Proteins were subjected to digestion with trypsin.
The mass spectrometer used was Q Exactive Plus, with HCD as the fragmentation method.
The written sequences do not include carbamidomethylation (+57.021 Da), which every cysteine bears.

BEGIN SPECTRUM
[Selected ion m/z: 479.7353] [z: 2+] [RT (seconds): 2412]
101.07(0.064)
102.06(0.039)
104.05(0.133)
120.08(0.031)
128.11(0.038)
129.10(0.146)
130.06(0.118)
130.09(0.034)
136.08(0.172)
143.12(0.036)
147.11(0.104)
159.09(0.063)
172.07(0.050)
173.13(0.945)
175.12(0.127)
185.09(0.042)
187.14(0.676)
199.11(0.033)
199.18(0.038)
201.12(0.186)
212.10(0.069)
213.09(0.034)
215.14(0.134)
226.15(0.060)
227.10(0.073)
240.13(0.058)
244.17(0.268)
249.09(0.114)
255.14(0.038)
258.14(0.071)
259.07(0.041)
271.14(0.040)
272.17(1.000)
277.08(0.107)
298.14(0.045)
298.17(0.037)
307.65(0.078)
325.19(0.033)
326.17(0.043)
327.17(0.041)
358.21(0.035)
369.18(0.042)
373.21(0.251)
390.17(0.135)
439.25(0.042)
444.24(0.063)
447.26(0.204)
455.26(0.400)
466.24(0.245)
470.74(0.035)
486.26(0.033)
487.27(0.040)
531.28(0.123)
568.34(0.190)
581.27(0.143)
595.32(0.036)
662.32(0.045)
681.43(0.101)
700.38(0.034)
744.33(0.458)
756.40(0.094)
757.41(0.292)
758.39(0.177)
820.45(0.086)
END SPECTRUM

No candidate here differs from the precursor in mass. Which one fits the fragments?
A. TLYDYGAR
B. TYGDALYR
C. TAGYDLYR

A, peptide TLYDYGAR.

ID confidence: 95%
Interpreted peaks:
136.08 immonium Y
175.12 y1
187.14 a2
215.14 b2
466.24 y4
581.27 y5
744.33 y6